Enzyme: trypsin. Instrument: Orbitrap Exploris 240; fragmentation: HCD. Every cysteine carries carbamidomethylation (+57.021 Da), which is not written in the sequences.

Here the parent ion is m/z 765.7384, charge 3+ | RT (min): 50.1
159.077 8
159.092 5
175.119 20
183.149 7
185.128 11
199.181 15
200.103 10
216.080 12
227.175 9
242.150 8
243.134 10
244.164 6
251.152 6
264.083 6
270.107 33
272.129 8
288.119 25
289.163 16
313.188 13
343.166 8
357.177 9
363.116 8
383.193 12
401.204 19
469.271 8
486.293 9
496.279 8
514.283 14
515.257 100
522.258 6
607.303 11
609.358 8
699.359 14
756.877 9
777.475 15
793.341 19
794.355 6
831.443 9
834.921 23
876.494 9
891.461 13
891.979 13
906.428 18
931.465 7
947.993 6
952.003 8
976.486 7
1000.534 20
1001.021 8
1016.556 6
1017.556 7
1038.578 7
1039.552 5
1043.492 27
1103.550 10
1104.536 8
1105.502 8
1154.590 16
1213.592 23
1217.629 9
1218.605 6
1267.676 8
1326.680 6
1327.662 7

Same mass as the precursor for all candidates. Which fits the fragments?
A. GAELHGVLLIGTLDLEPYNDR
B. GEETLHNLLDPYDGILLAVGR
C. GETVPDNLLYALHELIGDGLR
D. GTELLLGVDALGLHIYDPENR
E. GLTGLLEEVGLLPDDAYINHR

D, namely GTELLLGVDALGLHIYDPENR.

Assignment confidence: secure
What each peak is: 515.257 y4+, 270.107 b3-H2O+, 1043.492 y8+, 288.119 b3+, 1213.592 y10+, 834.921 y15++, 175.119 y1+, 401.204 b4+, 793.341 y6+, 906.428 y7+, 289.163 y2+, 199.181 int. LL-CO, 514.283 b5+, 699.359 y12++, 891.461 y16++, 383.193 b4-H2O+, 185.128 int. AL, 607.303 y10++, 243.134 int. EL, 756.877 y13++, 357.177 int. DALG, 227.175 int. LL, 486.293 a5+, 159.077 b2+, 242.150 int. ALG, 496.279 b5-H2O+, 609.358 b6-H2O+, 947.993 y17++, 1326.680 y11+, 251.152 int. LH